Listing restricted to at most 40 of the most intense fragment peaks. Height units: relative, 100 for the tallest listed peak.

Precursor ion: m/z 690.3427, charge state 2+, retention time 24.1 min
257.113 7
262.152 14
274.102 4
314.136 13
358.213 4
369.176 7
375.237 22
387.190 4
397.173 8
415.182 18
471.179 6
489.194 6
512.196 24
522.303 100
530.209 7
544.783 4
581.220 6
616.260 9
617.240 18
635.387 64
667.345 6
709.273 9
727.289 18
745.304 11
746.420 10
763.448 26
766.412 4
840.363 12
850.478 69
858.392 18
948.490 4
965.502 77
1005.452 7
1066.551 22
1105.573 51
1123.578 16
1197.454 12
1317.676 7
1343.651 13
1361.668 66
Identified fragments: b2 = 257.113, y2 = 262.152, GTD internal = 274.102, b3 = 314.136, y3-NH3 = 358.213, y3 = 375.237, a4 = 387.190, b4-H2O = 397.173, b4 = 415.182, b5-H2O = 512.196, y4 = 522.303, b5 = 530.209, b6 = 617.240, y5 = 635.387, b7-H2O = 727.289, b7 = 745.304, y6-NH3 = 746.420, y6 = 763.448, b8-H2O = 840.363, y7 = 850.478, b8 = 858.392, y8 = 965.502, b9 = 1005.452, y9 = 1066.551, y10-H2O = 1105.573, y10 = 1123.578
Ranked matches: {"(fo)-DLGTDSQIFISR": 0.90}
Modified residues: formylation on the N-terminus | Molecular formula: C59H94N16O22 | Monoisotopic mass: 1378.6729 Da | Intensity explained: 80% | Bonds covered: 9 of 11 | Protein: Rab GDP dissociation inhibitor beta (Gdi2, Q61598) | Protein's organism: Mus musculus

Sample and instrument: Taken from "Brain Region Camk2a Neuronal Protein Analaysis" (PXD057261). Derived from Mus musculus. The protease used was trypsin. Run on timsTOF Pro.